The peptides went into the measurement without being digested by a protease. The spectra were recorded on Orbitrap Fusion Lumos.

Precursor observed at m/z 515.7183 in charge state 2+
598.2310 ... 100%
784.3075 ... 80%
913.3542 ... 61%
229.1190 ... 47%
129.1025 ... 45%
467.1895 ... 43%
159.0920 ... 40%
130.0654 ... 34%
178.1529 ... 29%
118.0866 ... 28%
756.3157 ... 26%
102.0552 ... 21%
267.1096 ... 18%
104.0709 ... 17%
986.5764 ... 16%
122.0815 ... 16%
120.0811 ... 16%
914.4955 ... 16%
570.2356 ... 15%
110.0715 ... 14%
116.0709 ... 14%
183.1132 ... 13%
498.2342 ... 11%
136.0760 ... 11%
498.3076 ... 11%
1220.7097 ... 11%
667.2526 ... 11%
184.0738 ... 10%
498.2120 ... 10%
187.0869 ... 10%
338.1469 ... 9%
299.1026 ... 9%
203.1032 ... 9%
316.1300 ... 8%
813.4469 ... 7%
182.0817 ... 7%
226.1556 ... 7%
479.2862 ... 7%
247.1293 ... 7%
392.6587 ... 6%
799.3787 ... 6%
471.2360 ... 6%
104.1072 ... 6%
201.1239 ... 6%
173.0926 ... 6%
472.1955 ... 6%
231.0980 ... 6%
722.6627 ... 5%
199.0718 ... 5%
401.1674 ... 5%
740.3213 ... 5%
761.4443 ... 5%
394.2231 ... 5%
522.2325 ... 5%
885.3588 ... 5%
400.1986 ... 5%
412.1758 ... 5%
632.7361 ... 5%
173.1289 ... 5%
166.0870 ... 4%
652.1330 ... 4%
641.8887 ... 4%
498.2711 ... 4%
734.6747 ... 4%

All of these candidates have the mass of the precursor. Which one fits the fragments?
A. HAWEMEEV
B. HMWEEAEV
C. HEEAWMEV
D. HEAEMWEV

The answer is HEAEMWEV, option D. Matched b and y ions stand at 5 for A, 5 for B, 7 for C and 9 for D.

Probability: 0.99
Ion assignments: 102.0552 is Imm-E, 110.0715 is Imm-H, 118.0866 is y1, 159.0920 is Imm-W, 229.1190 is y2-18, 247.1293 is y2, 267.1096 is b2, 316.1300 is int. WE, 338.1469 is b3, 392.6587 is b6(2+), 467.1895 is b4, 570.2356 is a5, 598.2310 is b5, 756.3157 is a6, 784.3075 is b6, 885.3588 is a7, 913.3542 is b7